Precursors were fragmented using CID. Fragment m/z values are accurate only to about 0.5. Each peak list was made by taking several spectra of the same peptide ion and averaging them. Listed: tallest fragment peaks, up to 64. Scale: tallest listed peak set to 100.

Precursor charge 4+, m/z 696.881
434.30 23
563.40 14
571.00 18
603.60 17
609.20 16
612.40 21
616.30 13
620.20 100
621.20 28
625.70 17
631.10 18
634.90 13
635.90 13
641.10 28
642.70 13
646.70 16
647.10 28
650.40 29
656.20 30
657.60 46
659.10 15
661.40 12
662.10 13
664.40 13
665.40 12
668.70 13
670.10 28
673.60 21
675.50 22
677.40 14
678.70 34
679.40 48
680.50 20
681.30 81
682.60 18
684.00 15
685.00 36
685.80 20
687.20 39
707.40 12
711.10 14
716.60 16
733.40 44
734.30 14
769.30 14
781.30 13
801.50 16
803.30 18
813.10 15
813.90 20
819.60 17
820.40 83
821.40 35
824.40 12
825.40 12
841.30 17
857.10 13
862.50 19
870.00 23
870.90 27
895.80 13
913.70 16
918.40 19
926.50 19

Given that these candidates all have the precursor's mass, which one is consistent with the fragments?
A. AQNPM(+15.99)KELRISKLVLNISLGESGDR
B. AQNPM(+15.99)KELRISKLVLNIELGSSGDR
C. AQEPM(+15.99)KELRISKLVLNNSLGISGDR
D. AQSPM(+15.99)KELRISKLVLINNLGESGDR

A, that is, AQNPM(+15.99)KELRISKLVLNISLGESGDR. In terms of matched b and y ions, the counts are 16 for A, 12 for B, 10 for C and 12 for D.

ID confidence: 0.99
Labelled peaks:
y4: 434.30
y5 +E: 563.40
y6 +G: 620.20
y7 +L: 733.40
y8 +S: 820.40
y13(2+): 687.20
y18(3+): 657.60
b14(2+): 813.10
b18(3+): 685.00
y6 isotope: 621.20
y7 isotope: 734.30
y8 isotope: 821.40